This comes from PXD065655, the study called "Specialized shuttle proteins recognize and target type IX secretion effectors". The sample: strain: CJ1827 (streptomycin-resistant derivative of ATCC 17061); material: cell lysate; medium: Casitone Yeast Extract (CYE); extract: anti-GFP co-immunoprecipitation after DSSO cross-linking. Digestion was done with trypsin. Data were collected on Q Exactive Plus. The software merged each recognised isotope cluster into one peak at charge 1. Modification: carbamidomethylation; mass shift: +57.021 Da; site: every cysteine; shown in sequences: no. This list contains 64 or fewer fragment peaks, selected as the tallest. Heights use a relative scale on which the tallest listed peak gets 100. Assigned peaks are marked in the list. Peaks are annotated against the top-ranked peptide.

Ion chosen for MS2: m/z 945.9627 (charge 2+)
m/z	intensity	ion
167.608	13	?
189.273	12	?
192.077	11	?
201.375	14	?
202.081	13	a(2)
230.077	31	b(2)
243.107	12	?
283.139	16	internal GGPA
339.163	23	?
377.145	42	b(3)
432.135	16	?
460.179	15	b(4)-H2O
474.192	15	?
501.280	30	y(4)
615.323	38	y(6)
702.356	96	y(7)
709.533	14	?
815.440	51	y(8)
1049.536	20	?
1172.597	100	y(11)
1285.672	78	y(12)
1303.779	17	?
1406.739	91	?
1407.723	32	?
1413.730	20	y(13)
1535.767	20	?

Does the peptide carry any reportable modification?
No, nothing to report.

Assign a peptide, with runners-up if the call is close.
NDFTQIDELISGGPAWK
Estimated confidence: high, 99%

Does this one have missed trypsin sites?
No missed cleavages.